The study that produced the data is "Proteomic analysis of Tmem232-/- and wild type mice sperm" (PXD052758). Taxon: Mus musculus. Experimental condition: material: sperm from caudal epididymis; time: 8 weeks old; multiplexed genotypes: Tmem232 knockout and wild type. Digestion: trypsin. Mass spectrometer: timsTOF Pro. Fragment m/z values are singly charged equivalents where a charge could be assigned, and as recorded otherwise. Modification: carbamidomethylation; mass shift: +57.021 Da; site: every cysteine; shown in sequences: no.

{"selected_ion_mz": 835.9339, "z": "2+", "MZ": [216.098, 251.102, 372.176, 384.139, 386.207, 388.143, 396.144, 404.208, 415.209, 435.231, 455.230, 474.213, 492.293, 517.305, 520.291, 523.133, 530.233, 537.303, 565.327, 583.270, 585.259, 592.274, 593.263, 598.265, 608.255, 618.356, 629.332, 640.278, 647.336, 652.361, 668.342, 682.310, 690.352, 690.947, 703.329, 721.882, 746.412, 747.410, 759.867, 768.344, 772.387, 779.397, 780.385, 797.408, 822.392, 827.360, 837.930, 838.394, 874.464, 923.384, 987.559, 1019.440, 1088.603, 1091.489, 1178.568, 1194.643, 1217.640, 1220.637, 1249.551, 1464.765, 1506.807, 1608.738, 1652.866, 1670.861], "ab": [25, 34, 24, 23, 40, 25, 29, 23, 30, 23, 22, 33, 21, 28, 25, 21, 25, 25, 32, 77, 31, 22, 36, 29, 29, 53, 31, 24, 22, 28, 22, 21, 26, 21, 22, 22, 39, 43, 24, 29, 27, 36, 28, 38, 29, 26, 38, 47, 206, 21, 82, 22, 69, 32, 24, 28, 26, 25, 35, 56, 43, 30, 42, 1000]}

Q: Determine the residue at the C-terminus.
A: Lysine, i.e. K.

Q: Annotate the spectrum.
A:
  404.208 y3 +QEK
  517.305 y4 +I
  618.356 y5 +T
  746.412 y6 +Q
  874.464 y7 +Q
  987.559 y8 +L
  1088.603 y9 +T
  1217.640 y10 +E
  583.270 b5
  797.408 b7 +TL
  386.207 y3-H2O
  779.397 b7-H2O
  780.385 b7-NH3
  1670.861 precursor

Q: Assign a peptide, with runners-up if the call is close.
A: [-17.0265]-QKDVETLQQTIQEK
Confidence: very high

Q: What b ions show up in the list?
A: b5 and b7.